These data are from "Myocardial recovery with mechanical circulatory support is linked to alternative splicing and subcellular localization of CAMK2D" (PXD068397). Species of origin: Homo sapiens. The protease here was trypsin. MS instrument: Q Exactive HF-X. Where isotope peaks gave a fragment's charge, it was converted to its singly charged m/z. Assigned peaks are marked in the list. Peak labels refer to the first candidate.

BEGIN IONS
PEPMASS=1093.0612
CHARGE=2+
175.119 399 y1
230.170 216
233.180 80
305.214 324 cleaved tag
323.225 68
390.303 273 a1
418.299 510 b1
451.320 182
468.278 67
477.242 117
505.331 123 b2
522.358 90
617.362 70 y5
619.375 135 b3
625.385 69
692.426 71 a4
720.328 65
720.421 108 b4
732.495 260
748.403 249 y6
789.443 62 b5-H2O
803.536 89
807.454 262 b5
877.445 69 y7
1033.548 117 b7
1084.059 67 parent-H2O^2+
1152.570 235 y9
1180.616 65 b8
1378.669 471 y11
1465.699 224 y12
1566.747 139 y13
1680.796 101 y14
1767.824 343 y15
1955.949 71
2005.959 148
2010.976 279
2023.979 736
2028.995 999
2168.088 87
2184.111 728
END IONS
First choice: [TMTpro]-LSNTSPEFQEMSLLER
Assignment confidence: 0.99
Close rivals: n/a
PTMs: a TMTpro tag on the N-terminus; Molecular formula: C88[13C]7H154N22[15N]2O32S; Share of listed intensity explained: 50%; Backbone bonds with an ion: 11 of 15; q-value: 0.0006; Precursor neutral mass: 2184.108 Da; Order taken from the database: P6-E7, S12-E15